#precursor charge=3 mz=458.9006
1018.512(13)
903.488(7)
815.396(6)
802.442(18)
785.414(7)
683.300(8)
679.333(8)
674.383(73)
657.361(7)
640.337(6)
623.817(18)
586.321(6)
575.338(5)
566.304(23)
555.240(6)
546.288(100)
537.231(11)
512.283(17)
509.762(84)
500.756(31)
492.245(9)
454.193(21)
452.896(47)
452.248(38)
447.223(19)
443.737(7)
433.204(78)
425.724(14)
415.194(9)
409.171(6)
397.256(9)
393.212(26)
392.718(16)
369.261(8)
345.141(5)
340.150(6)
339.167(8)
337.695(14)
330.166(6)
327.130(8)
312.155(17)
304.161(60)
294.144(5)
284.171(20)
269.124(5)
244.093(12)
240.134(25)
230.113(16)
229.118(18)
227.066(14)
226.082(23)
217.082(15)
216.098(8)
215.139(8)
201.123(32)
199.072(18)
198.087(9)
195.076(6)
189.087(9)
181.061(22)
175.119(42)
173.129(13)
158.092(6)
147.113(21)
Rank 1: QDIDTQKIQ[Deamidated]ER
Posterior probability: 0.99
Chemical formula: C56H95N17O23
Calculated monoisotopic mass: 1373.6787 Da
Explained intensity: 79%
Bond coverage: 10 of 10
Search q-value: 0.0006
Species: Homo sapiens
Neutral mass: 1373.680 Da
Residues whose order the peaks leave open: none
Fragment ions: y1-NH3 158.092 | y1 175.119 | int(DT-CO) 189.087 | int(DT-H2O) 199.072 | int(DI-CO) 201.123 | a2 216.098 | int(DT) 217.082 | b2-H2O 226.082 | b2-NH3 227.066 | int(DI) 229.118 | int(TQ) 230.113 | b2 244.093 | y2 304.161 | int(IDT-H2O) 312.155 | int(DTQ-H2O) 327.130 | int(IDT) 330.166 | y5++ 337.695 | b3-H2O 339.167 | b3-NH3 340.150 | int(DTQ) 345.141 | y6-H2O++ 392.718 | y6-NH3++ 393.212 | y3-H2O 415.194 | y3 433.204 | y7-NH3++ 443.737 | y7++ 452.248 | parent-H2O+++ 452.896 | b4-H2O 454.193 | y8-H2O++ 500.756 | y8++ 509.762 | y4 546.288 | b5-H2O 555.240 | y9++ 566.304 | y10++ 623.817 | y5-NH3 657.361 | y5 674.383 | b6-H2O 683.300 | y6-NH3 785.414 | y6 802.442 | y7 903.488 | y8 1018.512

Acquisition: Source organism: Homo sapiens. Sample details: material: purified recombinant MRN complex with ATM and DNA; strain: Expi293F (expression host); treatment: BS3 crosslinking with 80 bp dsDNA, ATP and ATM; extract: in-gel trypsin digest. Digestion was done with trypsin. Analysis was carried out on Orbitrap Exploris 480. These are deconvoluted peaks, so an ion of higher charge, the precursor included, can appear at its 1+ m/z.